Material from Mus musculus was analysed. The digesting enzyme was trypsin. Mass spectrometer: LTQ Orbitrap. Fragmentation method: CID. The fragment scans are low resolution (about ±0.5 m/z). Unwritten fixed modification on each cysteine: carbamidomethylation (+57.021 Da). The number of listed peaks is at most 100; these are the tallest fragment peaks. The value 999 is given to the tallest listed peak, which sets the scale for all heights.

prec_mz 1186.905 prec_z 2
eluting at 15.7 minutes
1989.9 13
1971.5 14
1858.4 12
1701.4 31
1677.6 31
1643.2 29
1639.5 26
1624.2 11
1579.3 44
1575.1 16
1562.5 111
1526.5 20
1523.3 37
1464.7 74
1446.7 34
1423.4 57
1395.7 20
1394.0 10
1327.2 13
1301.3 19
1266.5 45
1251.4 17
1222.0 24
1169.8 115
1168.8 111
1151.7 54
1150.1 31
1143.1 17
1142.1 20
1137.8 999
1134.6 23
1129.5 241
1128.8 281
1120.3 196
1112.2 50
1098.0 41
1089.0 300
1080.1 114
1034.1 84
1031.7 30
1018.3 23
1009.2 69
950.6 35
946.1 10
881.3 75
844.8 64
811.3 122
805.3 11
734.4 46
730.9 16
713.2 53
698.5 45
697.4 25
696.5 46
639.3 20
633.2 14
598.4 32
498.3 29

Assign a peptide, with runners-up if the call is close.
RENDT[Phospho]DS[Phospho]EDNSSETSNQER
Confidence: 99%
Close rivals: none

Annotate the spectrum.
633.2: y5+, 734.4: y6+ +T, 950.6: y8+ +SE, 1151.7: y10+ +NS, 1266.5: y11+ +D, 1395.7: y12+ +E, 698.5: y12++, 1562.5: y13+ +S[Phospho], 1677.6: y14+ +D, 696.5: b5+, 811.3: b6+ +D, 1423.4: b11+, 1639.5: b13+ +SE, 1134.6: y10-NH3+, 1464.7: y13-H3PO4+, 1989.9: y17-H3PO4+, 498.3: b4-NH3+, 598.4: b5-H3PO4+, 713.2: b6-H3PO4+, 1009.2: b8-H3PO4+, 1089.0: b8-H2O+, 1137.8: precursor-H3PO4++, 697.4: b5+ 13C